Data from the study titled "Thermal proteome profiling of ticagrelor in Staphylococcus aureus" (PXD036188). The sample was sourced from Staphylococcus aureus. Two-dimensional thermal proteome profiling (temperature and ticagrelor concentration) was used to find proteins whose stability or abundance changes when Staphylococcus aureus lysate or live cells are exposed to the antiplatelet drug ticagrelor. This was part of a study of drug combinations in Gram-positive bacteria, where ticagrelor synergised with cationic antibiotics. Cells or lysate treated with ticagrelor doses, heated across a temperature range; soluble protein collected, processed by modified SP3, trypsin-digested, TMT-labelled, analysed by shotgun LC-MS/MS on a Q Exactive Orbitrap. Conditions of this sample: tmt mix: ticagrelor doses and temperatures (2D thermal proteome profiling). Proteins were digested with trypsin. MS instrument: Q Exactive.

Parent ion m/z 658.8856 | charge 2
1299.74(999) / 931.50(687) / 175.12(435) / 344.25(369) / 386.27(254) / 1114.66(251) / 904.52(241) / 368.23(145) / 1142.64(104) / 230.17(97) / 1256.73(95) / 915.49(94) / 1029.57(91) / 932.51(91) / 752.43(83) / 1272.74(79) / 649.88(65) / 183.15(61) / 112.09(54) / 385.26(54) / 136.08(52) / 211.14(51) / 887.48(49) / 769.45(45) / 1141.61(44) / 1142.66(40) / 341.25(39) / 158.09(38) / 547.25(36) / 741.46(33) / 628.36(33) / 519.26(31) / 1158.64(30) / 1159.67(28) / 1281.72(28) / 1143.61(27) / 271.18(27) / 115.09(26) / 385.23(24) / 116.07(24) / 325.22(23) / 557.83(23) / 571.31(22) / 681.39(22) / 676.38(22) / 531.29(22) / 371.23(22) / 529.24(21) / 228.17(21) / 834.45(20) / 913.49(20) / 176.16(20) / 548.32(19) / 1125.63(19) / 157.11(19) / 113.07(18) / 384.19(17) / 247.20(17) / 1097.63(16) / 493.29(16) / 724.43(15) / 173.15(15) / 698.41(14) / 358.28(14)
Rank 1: [TMT6plex]-RPGTGAYPLR [0.99]
Calculated monoisotopic mass: 1315.7564 Da; Bond coverage: 8 of 9; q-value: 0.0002; Measured neutral mass: 1315.757 Da
Matched peaks: imm R-NH3 = 112.09 | imm Y = 136.08 | y(1)-H2O+ = 157.11 | y(1)-NH3+ = 158.09 | y(1)+ = 175.12 | int(PL-CO) = 183.15 | int(PL) = 211.14 | whole tag = 230.17 | y(2)-NH3+ = 271.18 | a(1)+ = 358.28 | y(3)-NH3+ = 368.23 | int(PGTGA) = 384.19 | b(6)++ = 385.23 | y(3)+ = 385.26 | b(1)+ = 386.27 | y(4)-NH3+ = 531.29 | int(PGTGAY) = 547.25 | y(4)+ = 548.32 | p-H2O++ = 649.88 | y(6)+ = 676.38 | b(5)-NH3+ = 681.39 | b(5)+ = 698.41 | a(6)+ = 741.46 | b(6)-NH3+ = 752.43 | b(6)+ = 769.45 | y(8)+ = 834.45 | a(7)+ = 904.52 | y(9)-H2O+ = 913.49 | b(7)-NH3+ = 915.49 | y(9)+ = 931.50 | b(7)+ = 932.51 | b(8)+ = 1029.57 | a(9)+ = 1114.66 | b(9)-NH3+ = 1125.63 | b(9)+ = 1142.66